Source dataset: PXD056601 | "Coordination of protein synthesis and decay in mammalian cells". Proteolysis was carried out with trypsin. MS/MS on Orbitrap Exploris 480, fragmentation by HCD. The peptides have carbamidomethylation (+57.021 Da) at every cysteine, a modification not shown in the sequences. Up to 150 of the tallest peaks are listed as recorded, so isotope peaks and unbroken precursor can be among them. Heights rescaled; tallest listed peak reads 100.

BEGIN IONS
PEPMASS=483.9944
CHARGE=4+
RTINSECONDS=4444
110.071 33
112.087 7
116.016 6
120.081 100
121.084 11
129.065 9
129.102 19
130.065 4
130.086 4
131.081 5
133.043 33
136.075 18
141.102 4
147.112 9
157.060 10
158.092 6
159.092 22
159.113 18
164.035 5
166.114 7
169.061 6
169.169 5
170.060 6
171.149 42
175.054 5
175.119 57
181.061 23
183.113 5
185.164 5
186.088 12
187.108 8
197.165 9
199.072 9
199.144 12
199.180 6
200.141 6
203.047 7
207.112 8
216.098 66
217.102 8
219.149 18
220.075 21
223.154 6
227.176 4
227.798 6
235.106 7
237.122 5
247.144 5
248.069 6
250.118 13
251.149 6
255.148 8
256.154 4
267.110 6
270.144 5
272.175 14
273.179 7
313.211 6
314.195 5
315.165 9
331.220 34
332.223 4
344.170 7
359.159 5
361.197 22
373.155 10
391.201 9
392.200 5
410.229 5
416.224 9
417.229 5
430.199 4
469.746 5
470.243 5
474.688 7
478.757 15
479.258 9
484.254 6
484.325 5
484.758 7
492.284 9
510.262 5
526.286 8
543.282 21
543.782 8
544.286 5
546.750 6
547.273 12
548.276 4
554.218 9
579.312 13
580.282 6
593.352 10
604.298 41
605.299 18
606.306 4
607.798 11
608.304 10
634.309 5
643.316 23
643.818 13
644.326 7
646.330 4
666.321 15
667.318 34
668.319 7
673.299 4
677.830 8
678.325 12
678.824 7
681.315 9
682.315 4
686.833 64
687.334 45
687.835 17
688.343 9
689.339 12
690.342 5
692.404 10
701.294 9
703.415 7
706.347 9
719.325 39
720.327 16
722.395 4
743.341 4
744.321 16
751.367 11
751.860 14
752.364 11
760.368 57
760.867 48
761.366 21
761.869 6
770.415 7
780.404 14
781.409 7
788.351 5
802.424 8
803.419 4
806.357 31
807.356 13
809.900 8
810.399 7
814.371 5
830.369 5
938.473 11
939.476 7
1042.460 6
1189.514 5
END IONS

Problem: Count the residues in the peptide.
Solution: Number of residues: 16.

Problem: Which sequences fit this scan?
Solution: SQVVFSAEEHIYPDRR
Estimated probability: 99%
Other contenders: none close

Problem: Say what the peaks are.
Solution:
175.119 → y1+
331.220 → y2+
166.114 → y2++
410.229 → y6++
478.757 → y7++
543.282 → y8++
607.798 → y9++
643.316 → y10++
686.833 → y11++
760.368 → y12++
809.900 → y13++
216.098 → b2+
315.165 → b3+
158.092 → y1-NH3+
313.211 → y2-H2O+
314.195 → y2-NH3+
689.339 → y5-NH3+
802.424 → y6-NH3+
469.746 → y7-H2O++
634.309 → y10-H2O++
677.830 → y11-H2O++
678.325 → y11-NH3++
751.367 → y12-H2O++
751.860 → y12-NH3++
199.072 → b2-NH3+
171.149 → VV-CO internal
199.144 → VV internal
207.112 → FS-CO internal
219.149 → VF-CO internal
223.154 → HI-CO internal
235.106 → FS internal
247.144 → VF internal
251.149 → HI internal
267.110 → EH internal
110.071 → immonium H
112.087 → immonium R-NH3
120.081 → immonium F
136.075 → immonium Y
121.084 → immonium F iso1
217.102 → b2+ iso1
332.223 → y2+ iso1
479.258 → y7++ iso1
543.782 → y8++ iso1
544.286 → y8++ iso2
608.304 → y9++ iso1
643.818 → y10++ iso1
644.326 → y10++ iso2
678.824 → y11-NH3++ iso1
687.334 → y11++ iso1
687.835 → y11++ iso2
688.343 → y11++ iso3
690.342 → y5-NH3+ iso1
752.364 → y12-NH3++ iso1
760.867 → y12++ iso1
761.366 → y12++ iso2
761.869 → y12++ iso3
810.399 → y13++ iso1

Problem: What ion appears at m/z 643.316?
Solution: m/z 643.316: y10++, the last 10 residues (AEEHIYPDRR), charge 2+.